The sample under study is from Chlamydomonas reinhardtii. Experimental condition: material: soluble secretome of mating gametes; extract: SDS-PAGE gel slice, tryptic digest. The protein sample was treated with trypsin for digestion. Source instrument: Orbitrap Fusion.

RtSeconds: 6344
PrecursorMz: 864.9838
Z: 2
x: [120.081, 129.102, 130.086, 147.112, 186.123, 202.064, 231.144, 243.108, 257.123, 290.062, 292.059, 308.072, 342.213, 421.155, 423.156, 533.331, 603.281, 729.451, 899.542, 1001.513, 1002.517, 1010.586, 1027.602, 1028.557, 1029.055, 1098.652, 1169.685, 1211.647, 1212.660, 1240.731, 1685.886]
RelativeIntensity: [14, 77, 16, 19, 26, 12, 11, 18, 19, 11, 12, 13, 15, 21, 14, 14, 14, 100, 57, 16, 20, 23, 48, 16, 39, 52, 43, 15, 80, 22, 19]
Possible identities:
  VGGQFAAAQGLPVSSLVK | very likely, 90%
PTMs: none; Molecular formula: C78H129N21O23; Matched intensity: 62%; Cleavages seen: 8 of 17; Observed mass: 1727.953 Da; Order taken from the database: V1-F5, G10-L11, P12-V13, S14-V17
Peak assignments:
* 147.11 = y1 +K
* 533.33 = y5
* 729.45 = y7 +PV
* 899.54 = y9 +GL
* 1027.60 = y10 +Q
* 1098.65 = y11 +A
* 1169.69 = y12 +A
* 1240.73 = y13 +A
* 130.09 = y1-NH3
* 1010.59 = y10-NH3
* 129.10 = a2
* 186.12 = a3
* 243.11 = internal GGQ
* 257.12 = internal AQG
* 120.08 = imm. F